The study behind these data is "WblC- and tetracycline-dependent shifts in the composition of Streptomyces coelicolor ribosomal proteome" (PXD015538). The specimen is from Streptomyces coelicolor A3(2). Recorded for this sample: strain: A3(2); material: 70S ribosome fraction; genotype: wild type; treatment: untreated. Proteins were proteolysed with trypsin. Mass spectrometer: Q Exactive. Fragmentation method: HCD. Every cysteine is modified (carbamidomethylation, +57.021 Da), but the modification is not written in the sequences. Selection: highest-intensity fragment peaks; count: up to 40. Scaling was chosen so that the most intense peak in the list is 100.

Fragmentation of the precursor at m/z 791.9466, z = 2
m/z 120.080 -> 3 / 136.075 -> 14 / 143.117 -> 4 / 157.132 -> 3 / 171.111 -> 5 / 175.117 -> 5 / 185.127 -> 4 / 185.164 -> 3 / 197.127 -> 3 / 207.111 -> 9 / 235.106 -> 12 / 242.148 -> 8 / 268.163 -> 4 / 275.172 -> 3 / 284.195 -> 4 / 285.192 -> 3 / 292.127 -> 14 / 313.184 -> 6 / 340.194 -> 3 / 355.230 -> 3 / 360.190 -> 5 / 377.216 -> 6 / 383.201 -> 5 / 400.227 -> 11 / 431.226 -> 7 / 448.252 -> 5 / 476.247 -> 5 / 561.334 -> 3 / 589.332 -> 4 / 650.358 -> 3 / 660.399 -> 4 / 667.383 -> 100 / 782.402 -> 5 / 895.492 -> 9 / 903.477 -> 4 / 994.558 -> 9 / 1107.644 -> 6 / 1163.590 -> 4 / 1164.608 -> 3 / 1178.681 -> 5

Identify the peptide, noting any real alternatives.
YAGLALVLDPGLPAGR (99%)

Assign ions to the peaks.
175.117  y1
400.227  y4
667.383  y7
782.402  y8
895.492  y9
448.252  y9^2
994.558  y10
1107.644  y11
1178.681  y12
235.106  b2
292.127  b3
476.247  b5
589.332  b6
383.201  y4-NH3
650.358  y7-NH3
207.111  a2
561.334  a6
157.132  int LA-CO
185.127  int LA
242.148  int AGL
268.163  int PGL
313.184  int AGLA
136.075  immonium Y
Likely interfering peptide: VALAFPPAENLSPYGADATLLSR, 3+, precursor 791.75. Ions: b2 171.111, b3 284.195, b4 355.230, y6 660.399, y9 903.477, y11 1163.590